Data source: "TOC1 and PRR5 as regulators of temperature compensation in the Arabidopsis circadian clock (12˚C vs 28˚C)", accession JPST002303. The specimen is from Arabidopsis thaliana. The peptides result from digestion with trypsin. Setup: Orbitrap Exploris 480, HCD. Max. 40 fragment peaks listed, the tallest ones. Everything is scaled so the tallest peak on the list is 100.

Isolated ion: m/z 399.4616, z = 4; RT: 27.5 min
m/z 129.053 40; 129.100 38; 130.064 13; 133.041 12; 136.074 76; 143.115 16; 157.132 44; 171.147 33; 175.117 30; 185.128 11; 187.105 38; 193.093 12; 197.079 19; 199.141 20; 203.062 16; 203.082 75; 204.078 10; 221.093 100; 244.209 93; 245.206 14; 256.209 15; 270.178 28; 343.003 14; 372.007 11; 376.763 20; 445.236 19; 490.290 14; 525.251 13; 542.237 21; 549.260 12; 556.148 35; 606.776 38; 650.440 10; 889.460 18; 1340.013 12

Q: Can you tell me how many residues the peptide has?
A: 13 residues in total.

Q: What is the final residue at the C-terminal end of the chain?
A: R = arginine.

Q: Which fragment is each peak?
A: y(1) 175.117, y(7) 889.460, y(7)^2 445.236, y(8)^2 525.251, y(9)^2 606.776, b(2) 199.141, b(3) 270.178, a(2) 171.147, Imm-C(cam) 133.041, Imm-Y 136.074

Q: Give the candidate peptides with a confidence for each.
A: VVAIYC(cam)DEDKVKR
Estimated probability: 0.99
Competing matches: none found

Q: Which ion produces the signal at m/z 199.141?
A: The peak at m/z 199.141 is assigned to b(2), which represents the first 2 residues (VV), charge 1+.

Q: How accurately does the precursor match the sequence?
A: m/z (calc) = 399.4619; error = -0.7 ppm.